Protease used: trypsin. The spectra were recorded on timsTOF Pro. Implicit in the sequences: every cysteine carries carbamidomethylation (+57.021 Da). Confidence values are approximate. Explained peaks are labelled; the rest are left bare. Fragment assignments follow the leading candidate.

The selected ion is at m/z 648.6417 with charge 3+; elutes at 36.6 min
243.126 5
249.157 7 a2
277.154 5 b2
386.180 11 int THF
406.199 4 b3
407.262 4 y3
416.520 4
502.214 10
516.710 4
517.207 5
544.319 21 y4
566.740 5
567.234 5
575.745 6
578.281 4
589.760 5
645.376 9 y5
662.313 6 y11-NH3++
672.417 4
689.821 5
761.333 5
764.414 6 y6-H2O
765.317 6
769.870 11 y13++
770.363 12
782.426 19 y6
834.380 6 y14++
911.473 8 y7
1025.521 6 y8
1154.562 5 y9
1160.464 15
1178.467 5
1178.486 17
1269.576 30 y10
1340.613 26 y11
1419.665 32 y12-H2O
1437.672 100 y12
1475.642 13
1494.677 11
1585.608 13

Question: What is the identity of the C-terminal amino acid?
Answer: K, lysine.

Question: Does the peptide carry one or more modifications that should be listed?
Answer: None to report.

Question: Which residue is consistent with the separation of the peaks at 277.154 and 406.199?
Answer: The spacing of 129.045 matches glutamate (E), whose residue mass is 129.043.

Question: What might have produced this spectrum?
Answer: YLETPADENEHTHFLK - near certain